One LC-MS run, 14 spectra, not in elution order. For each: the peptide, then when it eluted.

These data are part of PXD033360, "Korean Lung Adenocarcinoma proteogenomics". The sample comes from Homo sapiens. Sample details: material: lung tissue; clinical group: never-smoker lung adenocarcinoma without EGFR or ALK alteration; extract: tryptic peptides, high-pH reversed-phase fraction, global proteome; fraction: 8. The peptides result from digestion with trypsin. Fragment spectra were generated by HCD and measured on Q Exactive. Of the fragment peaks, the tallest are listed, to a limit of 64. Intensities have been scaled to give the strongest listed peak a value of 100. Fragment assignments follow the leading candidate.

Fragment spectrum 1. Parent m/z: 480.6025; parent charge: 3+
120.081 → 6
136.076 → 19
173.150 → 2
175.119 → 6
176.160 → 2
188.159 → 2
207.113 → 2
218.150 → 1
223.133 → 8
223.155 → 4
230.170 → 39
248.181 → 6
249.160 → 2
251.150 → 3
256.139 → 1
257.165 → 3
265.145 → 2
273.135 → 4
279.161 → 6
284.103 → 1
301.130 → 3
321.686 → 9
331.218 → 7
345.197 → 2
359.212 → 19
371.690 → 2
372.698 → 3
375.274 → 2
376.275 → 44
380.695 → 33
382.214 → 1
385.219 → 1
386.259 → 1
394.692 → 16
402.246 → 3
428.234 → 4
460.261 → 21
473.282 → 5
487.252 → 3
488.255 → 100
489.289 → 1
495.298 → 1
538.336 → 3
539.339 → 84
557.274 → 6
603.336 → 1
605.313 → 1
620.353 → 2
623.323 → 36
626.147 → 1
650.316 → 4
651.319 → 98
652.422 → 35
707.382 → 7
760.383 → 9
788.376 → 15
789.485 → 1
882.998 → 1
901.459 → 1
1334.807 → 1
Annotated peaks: 136.076 (Imm-Y); 223.155 (HL-CO internal); 230.170 (tag ion); 251.150 (HL internal); 273.135 (YH-CO internal); 301.130 (YH internal); 331.218 (a1); 359.212 (b1); 376.275 (y1); 394.692 (b4++); 460.261 (a2); 488.255 (b2); 539.339 (y2); 623.323 (a3); 651.319 (b3); 652.422 (y3); 760.383 (a4); 788.376 (b4); 789.485 (y4); 901.459 (b5)
Best candidate: [TMT6plex]-EEYHLYK[TMT6plex]
How sure: 0.99
Could also be: none
Elution time: 110.8 minutes

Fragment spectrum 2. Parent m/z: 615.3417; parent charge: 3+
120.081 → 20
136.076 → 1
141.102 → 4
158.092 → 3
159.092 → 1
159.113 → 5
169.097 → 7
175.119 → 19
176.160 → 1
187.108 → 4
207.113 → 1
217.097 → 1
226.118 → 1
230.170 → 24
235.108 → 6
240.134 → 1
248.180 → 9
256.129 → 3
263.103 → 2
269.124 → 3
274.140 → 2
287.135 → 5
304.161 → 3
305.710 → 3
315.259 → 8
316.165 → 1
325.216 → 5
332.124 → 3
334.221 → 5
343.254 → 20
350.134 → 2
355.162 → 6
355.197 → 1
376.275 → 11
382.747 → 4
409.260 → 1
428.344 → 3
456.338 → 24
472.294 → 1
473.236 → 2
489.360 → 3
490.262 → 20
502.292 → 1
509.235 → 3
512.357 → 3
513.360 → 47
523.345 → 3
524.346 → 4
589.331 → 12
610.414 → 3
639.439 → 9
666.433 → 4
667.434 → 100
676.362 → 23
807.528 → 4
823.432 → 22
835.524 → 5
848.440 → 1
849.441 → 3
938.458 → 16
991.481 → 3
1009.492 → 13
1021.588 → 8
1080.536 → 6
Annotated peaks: 120.081 (Imm-F); 141.102 (PA-CO internal); 158.092 (y1-NH3); 159.113 (SV-CO internal); 169.097 (PA internal); 175.119 (y1); 187.108 (SV internal); 207.113 (FS-CO internal); 217.097 (FS-H2O internal); 226.118 (GPA internal); 230.170 (tag ion); 235.108 (FS internal); 240.134 (PAA internal); 256.129 (SVS-H2O internal); 263.103 (DF internal); 274.140 (SVS internal); 287.135 (y2-NH3); 304.161 (y2); 315.259 (a1); 332.124 (DFS-H2O internal); 343.254 (b1); 350.134 (DFS internal); 355.162 (PAAD internal); 428.344 (a2); 456.338 (b2); 473.236 (y4-NH3); 490.262 (y4); 509.235 (PGPAAD internal); 513.360 (b3); 589.331 (y5); 610.414 (b4); 639.439 (a5); 667.434 (b5); 676.362 (y6); 807.528 (a7); 823.432 (y7); 835.524 (b7); 938.458 (y8); 991.481 (y9-H2O); 1009.492 (y9); 1021.588 (b9); 1080.536 (y10)
Best candidate: [TMT6plex]-LLGPGPAADFSVSVER
How sure: 0.99
Could also be: none
Elution time: 161.5 minutes

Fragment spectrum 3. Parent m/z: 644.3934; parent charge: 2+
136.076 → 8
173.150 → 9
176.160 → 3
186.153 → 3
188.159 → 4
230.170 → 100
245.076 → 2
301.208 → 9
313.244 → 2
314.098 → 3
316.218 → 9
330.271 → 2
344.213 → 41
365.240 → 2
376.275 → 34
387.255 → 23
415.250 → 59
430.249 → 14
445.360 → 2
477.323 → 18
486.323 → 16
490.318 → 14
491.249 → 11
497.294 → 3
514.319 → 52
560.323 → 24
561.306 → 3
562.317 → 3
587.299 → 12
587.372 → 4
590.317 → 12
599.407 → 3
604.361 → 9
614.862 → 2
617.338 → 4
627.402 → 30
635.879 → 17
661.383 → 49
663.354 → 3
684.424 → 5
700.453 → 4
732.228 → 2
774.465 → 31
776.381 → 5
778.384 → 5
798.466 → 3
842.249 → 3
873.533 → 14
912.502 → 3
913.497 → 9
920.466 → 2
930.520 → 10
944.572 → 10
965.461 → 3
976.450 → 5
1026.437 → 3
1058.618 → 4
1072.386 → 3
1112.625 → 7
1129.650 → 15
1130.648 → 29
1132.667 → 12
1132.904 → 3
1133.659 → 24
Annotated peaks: 230.170 (tag ion); 316.218 (a1); 344.213 (b1); 376.275 (y1); 387.255 (a2); 415.250 (b2); 486.323 (a3); 490.318 (y2); 497.294 (b3-NH3); 514.319 (b3); 599.407 (a4); 604.361 (y3); 627.402 (b4); 635.879 (prec-NH3++); 661.383 (y4); 684.424 (b5); 774.465 (y5); 798.466 (b6); 873.533 (y6); 912.502 (b7); 944.572 (y7)
Best candidate: [TMT6plex]-NAVIGNNK[TMT6plex]
How sure: 0.99
Could also be: none
Elution time: 99.1 minutes

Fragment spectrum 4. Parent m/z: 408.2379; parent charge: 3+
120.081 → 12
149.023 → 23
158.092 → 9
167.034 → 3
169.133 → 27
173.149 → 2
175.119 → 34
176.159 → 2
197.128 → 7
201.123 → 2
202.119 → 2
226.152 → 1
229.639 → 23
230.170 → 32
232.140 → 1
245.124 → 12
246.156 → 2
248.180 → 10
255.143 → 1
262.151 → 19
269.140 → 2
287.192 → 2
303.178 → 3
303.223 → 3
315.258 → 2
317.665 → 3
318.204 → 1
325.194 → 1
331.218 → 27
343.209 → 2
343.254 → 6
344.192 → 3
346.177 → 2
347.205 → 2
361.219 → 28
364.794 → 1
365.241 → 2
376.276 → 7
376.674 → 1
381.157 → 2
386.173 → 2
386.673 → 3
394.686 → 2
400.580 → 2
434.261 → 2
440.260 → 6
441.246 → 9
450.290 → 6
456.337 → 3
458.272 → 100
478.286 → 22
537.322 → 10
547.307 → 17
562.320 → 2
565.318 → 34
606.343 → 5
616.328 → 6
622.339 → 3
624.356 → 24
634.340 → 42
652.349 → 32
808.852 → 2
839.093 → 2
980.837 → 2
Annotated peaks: 120.081 (Imm-F); 158.092 (y1-NH3); 169.133 (PV-CO internal); 175.119 (y1); 197.128 (PV internal); 201.123 (SI internal); 229.639 (y4++); 230.170 (tag ion); 245.124 (y2-NH3); 262.151 (y2); 303.223 (a1); 331.218 (b1); 343.209 (y3-H2O); 344.192 (y3-NH3); 361.219 (y3); 440.260 (y4-H2O); 441.246 (y4-NH3); 450.290 (a2); 458.272 (y4); 478.286 (b2); 537.322 (a3); 547.307 (b3-H2O); 565.318 (b3); 624.356 (a4); 634.340 (b4-H2O); 652.349 (b4)
Best candidate: [TMT6plex]-TFSSIPVSR
How sure: 0.99
Could also be: none
Elution time: 125.0 minutes

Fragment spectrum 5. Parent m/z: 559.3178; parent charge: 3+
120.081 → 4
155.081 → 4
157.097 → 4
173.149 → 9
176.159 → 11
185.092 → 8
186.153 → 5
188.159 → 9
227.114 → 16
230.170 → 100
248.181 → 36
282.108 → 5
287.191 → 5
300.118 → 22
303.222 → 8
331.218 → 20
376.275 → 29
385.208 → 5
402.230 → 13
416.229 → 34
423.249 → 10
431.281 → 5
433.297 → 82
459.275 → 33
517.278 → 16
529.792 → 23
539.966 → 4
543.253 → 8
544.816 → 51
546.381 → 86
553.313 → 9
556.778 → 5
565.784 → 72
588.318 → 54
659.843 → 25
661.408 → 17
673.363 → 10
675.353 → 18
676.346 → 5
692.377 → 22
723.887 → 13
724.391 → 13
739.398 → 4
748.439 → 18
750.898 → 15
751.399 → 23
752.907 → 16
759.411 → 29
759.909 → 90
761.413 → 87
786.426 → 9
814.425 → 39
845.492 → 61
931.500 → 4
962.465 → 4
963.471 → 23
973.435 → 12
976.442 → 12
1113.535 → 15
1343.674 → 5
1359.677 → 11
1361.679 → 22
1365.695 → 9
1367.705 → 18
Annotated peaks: 157.097 (PS-CO internal); 185.092 (PS internal); 230.170 (tag ion); 282.108 (PSD-H2O internal); 300.118 (PSD internal); 303.222 (a1); 331.218 (b1); 376.275 (y1); 416.229 (b5++); 423.249 (y6++); 431.281 (a2); 433.297 (y2); 459.275 (b2); 544.816 (y8++); 546.381 (y3); 553.313 (prec-H2O+++); 556.778 (b8-H2O++); 565.784 (b8++); 588.318 (b3); 661.408 (y4); 673.363 (y10++); 675.353 (b4); 748.439 (y5); 814.425 (b5-NH3); 845.492 (y6); 1113.535 (b8-NH3)
Best candidate: [TMT6plex]-TQESRPSDLGK[TMT6plex]
How sure: 0.99
Could also be: none
Elution time: 88.9 minutes

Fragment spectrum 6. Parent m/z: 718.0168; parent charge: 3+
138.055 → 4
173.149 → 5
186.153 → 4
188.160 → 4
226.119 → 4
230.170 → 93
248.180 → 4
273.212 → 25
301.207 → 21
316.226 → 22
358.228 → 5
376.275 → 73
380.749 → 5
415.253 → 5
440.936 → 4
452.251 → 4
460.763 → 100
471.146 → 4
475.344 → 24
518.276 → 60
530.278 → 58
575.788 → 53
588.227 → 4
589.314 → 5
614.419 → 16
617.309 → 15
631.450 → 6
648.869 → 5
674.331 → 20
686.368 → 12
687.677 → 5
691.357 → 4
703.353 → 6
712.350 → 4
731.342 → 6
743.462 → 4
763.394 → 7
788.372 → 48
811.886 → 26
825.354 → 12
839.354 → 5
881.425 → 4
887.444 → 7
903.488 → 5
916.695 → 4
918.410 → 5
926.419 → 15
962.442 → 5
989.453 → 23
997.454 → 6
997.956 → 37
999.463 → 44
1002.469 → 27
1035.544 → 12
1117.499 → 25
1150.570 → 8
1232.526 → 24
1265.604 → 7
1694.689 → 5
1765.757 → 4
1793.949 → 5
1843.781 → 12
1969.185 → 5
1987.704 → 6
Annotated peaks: 230.170 (tag ion); 273.212 (a1); 301.207 (b1); 316.226 (y3++); 358.228 (b2); 376.275 (y1); 380.749 (y4++); 415.253 (b3); 452.251 (y5-NH3++); 460.763 (y5++); 475.344 (y2); 518.276 (y6++); 530.278 (b4); 575.788 (y7++); 589.314 (a5); 614.419 (y3-NH3); 617.309 (b5); 631.450 (y3); 674.331 (b6); 731.342 (y10-NH3++); 743.462 (y4-NH3); 788.372 (b7); 811.886 (y12++); 839.354 (b14++); 887.444 (b8); 903.488 (y5-NH3); 926.419 (y15++); 1002.469 (b9); 1035.544 (y6); 1117.499 (b10); 1150.570 (y7); 1232.526 (b11); 1265.604 (y8)
Best candidate: [TMT6plex]-AGGDSGNVDDDC[Carbamidomethyl]ERVK[TMT6plex]
How sure: 0.99
Could also be: none
Elution time: 91.0 minutes

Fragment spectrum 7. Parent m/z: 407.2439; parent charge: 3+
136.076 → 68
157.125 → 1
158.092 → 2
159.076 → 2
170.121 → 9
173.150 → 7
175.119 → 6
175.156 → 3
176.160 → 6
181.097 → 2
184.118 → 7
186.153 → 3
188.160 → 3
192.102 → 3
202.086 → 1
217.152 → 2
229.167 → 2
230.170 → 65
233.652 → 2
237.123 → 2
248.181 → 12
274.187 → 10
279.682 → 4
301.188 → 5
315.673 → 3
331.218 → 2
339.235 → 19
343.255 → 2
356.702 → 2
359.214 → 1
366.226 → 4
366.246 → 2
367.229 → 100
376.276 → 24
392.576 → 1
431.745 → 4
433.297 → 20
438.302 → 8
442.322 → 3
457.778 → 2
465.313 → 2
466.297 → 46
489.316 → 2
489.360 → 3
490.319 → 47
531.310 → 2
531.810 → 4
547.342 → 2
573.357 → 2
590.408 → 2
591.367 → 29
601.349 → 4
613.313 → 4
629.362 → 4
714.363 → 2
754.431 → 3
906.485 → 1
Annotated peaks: 136.076 (Imm-Y); 159.076 (TG internal); 184.118 (b1++); 217.152 (y2++); 230.170 (tag ion); 233.652 (b2++); 339.235 (a1); 356.702 (b4-H2O++); 367.229 (b1); 376.276 (y1); 433.297 (y2); 438.302 (a2); 466.297 (b2); 490.319 (y3); 573.357 (y4-H2O); 591.367 (y4); 629.362 (b3); 754.431 (y5)
Best candidate: [TMT6plex]-HVYTGGK[TMT6plex]
How sure: 0.99
Could also be: none
Elution time: 82.8 minutes

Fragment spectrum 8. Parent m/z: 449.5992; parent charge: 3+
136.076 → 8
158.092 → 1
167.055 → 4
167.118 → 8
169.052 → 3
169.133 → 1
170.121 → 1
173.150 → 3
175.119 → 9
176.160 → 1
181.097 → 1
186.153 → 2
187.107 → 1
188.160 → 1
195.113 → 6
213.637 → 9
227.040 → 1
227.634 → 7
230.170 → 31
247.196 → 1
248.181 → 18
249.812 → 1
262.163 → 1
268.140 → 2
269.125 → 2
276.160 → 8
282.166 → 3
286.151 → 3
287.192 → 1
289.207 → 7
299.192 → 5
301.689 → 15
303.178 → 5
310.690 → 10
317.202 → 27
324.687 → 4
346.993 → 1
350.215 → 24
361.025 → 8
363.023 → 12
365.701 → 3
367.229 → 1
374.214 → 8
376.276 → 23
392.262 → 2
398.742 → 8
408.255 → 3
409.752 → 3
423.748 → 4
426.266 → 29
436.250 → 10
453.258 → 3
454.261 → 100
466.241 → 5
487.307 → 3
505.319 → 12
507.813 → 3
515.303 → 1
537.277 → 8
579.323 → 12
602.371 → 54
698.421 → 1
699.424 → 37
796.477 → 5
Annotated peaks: 167.118 (PP-CO internal); 195.113 (PP internal); 227.634 (b2++); 230.170 (tag ion); 276.160 (b3++); 289.207 (a1); 301.689 (y3++); 317.202 (b1); 324.687 (b4++); 350.215 (y4++); 376.276 (y1); 398.742 (y5++); 426.266 (a2); 436.250 (b2-H2O); 454.261 (b2); 487.307 (y2-H2O); 505.319 (y2); 602.371 (y3); 699.424 (y4); 796.477 (y5)
Best candidate: [TMT6plex]-SHPPPPEK[TMT6plex]
How sure: 0.99
Could also be: none
Elution time: 76.4 minutes

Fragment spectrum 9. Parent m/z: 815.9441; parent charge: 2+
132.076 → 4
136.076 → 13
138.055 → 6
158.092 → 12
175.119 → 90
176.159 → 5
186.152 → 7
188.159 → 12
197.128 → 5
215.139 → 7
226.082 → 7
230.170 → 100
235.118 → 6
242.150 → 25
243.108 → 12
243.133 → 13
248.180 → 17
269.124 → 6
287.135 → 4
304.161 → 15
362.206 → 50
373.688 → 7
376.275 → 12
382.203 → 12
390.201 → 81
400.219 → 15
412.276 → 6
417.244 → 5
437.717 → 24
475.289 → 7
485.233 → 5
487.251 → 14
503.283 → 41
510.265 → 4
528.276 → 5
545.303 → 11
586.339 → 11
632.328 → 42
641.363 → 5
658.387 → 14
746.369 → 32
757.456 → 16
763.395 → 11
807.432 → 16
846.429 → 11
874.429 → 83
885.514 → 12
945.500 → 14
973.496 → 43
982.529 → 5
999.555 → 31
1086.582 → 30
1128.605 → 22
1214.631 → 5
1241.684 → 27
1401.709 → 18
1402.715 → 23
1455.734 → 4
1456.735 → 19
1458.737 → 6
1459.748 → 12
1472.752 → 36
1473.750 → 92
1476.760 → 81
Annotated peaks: 158.092 (y1-NH3); 175.119 (y1); 215.139 (IE-CO internal); 230.170 (tag ion); 242.150 (LQ internal); 243.108 (NQ internal); 243.133 (IE internal); 287.135 (y2-NH3); 304.161 (y2); 362.206 (a1); 390.201 (b1); 400.219 (y3-NH3); 417.244 (y3); 475.289 (a2); 485.233 (IENQ internal); 503.283 (b2); 528.276 (y4-NH3); 545.303 (y4); 632.328 (b3); 641.363 (y5-NH3); 658.387 (y5); 746.369 (b4); 757.456 (y6); 807.432 (prec-NH3++); 846.429 (a5); 874.429 (b5); 885.514 (y7); 945.500 (a6); 973.496 (b6); 982.529 (y8-NH3); 999.555 (y8); 1086.582 (b7); 1128.605 (y9); 1214.631 (b8); 1241.684 (y10)
Best candidate: [TMT6plex]-C[Carbamidomethyl]IENQVLQLER
How sure: 0.99
Could also be: none
Elution time: 145.2 minutes

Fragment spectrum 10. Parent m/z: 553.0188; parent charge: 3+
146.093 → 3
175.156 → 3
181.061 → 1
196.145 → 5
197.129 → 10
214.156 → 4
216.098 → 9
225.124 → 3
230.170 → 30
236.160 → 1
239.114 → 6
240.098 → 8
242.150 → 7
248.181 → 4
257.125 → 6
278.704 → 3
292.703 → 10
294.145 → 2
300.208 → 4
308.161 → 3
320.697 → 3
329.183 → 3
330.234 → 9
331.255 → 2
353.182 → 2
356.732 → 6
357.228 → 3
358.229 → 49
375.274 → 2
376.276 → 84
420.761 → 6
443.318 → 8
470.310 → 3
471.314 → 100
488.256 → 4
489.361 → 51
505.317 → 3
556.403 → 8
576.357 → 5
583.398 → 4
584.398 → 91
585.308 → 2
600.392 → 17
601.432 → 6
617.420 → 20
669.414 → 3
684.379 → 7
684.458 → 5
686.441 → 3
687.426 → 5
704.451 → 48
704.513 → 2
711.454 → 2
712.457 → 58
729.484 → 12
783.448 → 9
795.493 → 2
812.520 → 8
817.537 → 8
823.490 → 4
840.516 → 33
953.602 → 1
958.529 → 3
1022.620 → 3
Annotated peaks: 214.156 (LQ-CO internal); 216.098 (SQ internal); 230.170 (tag ion); 242.150 (LQ internal); 257.125 (QQ internal); 329.183 (QLS internal); 330.234 (a1); 358.229 (b1); 376.276 (y1); 443.318 (a2); 471.314 (b2); 489.361 (y2); 556.403 (a3); 584.398 (b3); 600.392 (y3-NH3); 617.420 (y3); 684.458 (a4); 686.441 (y4-H2O); 687.426 (y4-NH3); 704.451 (y4); 712.457 (b4); 812.520 (a5); 817.537 (y5); 823.490 (b5-NH3); 840.516 (b5); 953.602 (b6); 1022.620 (b7-H2O)
Best candidate: [TMT6plex]-QLLQQLSQIK[TMT6plex]
How sure: 0.99
Could also be: none
Elution time: 161.1 minutes

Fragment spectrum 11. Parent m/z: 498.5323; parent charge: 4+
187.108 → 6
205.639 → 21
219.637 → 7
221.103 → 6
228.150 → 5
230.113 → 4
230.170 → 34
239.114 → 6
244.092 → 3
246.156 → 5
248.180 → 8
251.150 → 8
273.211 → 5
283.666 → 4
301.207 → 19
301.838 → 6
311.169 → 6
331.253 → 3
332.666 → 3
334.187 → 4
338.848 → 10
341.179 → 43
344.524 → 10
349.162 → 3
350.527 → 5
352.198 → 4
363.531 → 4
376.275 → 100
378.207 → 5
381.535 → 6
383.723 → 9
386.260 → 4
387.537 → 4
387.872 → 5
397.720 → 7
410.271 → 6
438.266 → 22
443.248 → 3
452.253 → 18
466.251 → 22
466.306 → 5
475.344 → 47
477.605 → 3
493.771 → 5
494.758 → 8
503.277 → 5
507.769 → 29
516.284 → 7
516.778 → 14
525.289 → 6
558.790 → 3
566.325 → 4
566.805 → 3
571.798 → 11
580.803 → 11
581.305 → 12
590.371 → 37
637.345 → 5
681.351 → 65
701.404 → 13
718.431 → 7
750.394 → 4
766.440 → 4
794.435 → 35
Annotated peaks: 219.637 (b2++); 221.103 (HT-H2O internal); 230.113 (TQ internal); 230.170 (tag ion); 239.114 (HT internal); 244.092 (QD internal); 251.150 (IH internal); 273.211 (a1); 283.666 (b3++); 301.207 (b1); 311.169 (b6+++); 332.666 (b4-NH3++); 334.187 (IHT-H2O internal); 341.179 (b4++); 352.198 (IHT internal); 376.275 (y1); 387.537 (b8+++); 387.872 (b8+++ isotope); 397.720 (b5++); 410.271 (a2); 438.266 (b2); 466.251 (b6++); 475.344 (y2); 507.769 (b7-H2O++); 516.778 (b7++); 566.325 (b3); 571.798 (b8-H2O++); 580.803 (b8++); 581.305 (b8++ isotope); 590.371 (y3); 637.345 (b9++); 681.351 (b4); 701.404 (y4-NH3); 718.431 (y4); 766.440 (a5); 794.435 (b5)
Best candidate: [TMT6plex]-AHQDIHTQLQDVK[TMT6plex]
How sure: 0.99
Could also be: none
Elution time: 98.8 minutes

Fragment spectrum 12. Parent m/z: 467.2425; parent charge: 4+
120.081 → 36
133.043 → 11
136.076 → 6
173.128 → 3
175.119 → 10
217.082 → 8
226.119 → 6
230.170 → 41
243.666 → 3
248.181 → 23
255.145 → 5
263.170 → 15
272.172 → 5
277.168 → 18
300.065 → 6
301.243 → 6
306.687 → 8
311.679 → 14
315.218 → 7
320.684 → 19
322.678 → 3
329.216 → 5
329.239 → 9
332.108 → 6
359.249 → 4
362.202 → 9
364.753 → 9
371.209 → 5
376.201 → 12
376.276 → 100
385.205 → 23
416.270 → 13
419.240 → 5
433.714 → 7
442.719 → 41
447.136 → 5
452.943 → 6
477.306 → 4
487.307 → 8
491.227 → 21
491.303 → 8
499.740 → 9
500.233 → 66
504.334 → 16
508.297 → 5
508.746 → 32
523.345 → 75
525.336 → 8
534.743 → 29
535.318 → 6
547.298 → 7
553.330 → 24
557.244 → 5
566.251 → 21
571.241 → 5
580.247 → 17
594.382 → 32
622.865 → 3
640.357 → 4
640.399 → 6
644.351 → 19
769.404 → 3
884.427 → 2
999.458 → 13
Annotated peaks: 120.081 (Imm-F); 133.043 (Imm-C(cam)); 217.082 (SE internal); 230.170 (tag ion); 277.168 (b3++); 301.243 (a1); 311.679 (b4-H2O++); 320.684 (b4++); 329.239 (b1); 332.108 (SED internal); 359.249 (y1-NH3); 376.201 (b5-H2O++); 376.276 (y1); 385.205 (b5++); 416.270 (b2); 433.714 (b6-H2O++); 442.719 (b6++); 447.136 (SEDD internal); 491.227 (b7-H2O++); 500.233 (b7++); 523.345 (y2); 525.336 (a3); 535.318 (b3-H2O); 553.330 (b3); 571.241 (b8-H2O++); 580.247 (b8++); 594.382 (y3); 640.357 (b4); 769.404 (b5); 884.427 (b6); 999.458 (b7)
Best candidate: [TMT6plex]-VSHSEDDC[Carbamidomethyl]LAFK[TMT6plex]
How sure: 0.99
Could also be: none
Elution time: 119.6 minutes

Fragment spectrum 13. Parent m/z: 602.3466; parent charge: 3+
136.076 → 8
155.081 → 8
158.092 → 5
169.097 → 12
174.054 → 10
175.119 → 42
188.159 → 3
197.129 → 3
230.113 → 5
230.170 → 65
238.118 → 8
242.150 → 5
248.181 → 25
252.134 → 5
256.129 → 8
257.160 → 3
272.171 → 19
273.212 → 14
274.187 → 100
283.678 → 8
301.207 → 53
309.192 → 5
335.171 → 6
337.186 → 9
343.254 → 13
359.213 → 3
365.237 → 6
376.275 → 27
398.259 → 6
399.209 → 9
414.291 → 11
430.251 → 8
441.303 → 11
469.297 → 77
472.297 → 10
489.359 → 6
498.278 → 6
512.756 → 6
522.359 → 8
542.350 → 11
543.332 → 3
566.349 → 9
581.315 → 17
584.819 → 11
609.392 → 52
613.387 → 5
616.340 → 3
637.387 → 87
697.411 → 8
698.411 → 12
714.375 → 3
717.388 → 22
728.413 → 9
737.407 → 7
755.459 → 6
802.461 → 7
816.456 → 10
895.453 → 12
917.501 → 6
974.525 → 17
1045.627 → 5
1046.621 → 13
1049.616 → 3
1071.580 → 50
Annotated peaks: 155.081 (PG internal); 158.092 (y1-NH3); 169.097 (PA internal); 175.119 (y1); 230.113 (TQ internal); 230.170 (tag ion); 238.118 (PGT-H2O internal); 252.134 (PPG internal); 256.129 (PGT internal); 257.160 (y2-NH3); 273.212 (a1); 274.187 (y2); 301.207 (b1); 337.186 (PAPA internal); 398.259 (b2); 441.303 (a3); 469.297 (b3); 566.349 (b4); 584.819 (y11++); 609.392 (a5); 616.340 (y5); 637.387 (b5); 717.388 (y6); 816.456 (y7); 917.501 (y8); 974.525 (y9); 1071.580 (y10)
Best candidate: [TMT6plex]-APAPAPPGTVTQVDVR
How sure: 0.90
Could also be: none
Elution time: 122.3 minutes

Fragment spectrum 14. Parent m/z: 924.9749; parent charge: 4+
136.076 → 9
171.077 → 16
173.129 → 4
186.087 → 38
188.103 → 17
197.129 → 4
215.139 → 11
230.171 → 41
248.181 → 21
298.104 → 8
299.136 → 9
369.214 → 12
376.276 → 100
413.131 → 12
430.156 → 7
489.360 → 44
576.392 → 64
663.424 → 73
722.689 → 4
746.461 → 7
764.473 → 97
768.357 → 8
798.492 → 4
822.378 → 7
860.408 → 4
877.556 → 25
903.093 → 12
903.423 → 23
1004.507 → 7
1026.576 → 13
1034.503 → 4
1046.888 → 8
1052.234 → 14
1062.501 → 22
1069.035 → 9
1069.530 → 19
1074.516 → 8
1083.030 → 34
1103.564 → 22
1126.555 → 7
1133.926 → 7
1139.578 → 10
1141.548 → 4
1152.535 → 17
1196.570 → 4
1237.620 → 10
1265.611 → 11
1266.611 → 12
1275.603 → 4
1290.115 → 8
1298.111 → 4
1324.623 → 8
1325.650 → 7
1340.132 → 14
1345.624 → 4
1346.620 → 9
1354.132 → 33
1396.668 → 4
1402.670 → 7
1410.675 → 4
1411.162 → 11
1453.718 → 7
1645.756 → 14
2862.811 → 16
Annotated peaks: 136.076 (Imm-Y); 171.077 (b2); 186.087 (GQ internal); 197.129 (PV internal); 215.139 (IT internal); 230.171 (tag ion); 299.136 (b3); 376.276 (y1); 430.156 (GQED internal); 489.360 (y2); 576.392 (y3); 663.424 (y4); 746.461 (y5-H2O); 764.473 (y5); 822.378 (b20+++); 877.556 (y6); 903.093 (b22+++); 903.423 (b22+++ isotope); 1026.576 (y15++); 1052.234 (y24+++); 1152.535 (b10); 1237.620 (a11); 1265.611 (b11); 1266.611 (b11 isotope); 1345.624 (b22-NH3++); 1354.132 (b22++); 1402.670 (b12); 1410.675 (b23++); 1645.756 (b14)
Best candidate: [Acetyl]-AGQEDPVQREIHQDWANREYIEIITSSIK[TMT6plex]
How sure: 0.99
Could also be: none
Elution time: 167.1 minutes